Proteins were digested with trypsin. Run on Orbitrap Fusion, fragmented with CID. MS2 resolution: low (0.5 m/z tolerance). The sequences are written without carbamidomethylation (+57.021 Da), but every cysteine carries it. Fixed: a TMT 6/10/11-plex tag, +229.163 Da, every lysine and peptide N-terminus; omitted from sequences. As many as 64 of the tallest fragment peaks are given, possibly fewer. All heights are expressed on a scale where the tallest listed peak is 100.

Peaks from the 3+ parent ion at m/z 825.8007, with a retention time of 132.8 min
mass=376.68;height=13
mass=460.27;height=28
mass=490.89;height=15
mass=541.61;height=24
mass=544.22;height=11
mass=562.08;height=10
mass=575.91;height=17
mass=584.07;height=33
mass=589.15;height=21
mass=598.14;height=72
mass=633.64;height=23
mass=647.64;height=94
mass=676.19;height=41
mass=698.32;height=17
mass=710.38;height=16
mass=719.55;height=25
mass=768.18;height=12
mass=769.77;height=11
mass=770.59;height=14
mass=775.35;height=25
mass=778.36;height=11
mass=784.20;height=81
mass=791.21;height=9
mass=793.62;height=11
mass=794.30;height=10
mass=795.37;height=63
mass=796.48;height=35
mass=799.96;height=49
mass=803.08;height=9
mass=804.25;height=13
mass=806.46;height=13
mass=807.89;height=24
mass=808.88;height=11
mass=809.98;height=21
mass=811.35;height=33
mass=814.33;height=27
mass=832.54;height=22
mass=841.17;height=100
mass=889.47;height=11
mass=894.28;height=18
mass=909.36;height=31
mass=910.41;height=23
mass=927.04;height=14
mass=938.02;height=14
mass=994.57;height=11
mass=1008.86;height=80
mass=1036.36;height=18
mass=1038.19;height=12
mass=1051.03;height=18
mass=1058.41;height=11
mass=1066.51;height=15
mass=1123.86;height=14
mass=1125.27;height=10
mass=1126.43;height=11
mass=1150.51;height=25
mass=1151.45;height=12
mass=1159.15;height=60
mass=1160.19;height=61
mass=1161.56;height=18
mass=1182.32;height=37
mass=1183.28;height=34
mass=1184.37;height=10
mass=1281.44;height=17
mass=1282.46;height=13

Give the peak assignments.
460.27 b2
490.89 b4²⁺
598.14 b6²⁺
647.64 b7²⁺
676.19 b8²⁺
698.32 y6
710.38 b9-H2O²⁺
719.55 b9²⁺
778.36 y7-NH3
784.20 b10²⁺
795.37 y7
796.48 y7 13C
841.17 b11²⁺
889.47 b12²⁺
909.36 y8
910.41 y8 13C
927.04 y15²⁺
938.02 b13²⁺
994.57 b14²⁺
1008.86 y16²⁺
1066.51 y17²⁺
1182.32 y11
1183.28 y11 13C
1281.44 y12
1282.46 y12 13C

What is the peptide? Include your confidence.
* DDYKTLVGSENPPLTVIR - very high, 99%

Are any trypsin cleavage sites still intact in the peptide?
1 in total, after K4.

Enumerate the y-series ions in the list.
y6, y7, y8, y11, y12, y15, y16 and y17.

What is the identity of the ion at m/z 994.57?
m/z 994.57 is assigned as b14²⁺, that is, the first 14 residues (DDYKTLVGSENPPL), charge 2+.

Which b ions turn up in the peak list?
b2, b4, b6, b7, b8, b9, b10, b11, b12, b13 and b14.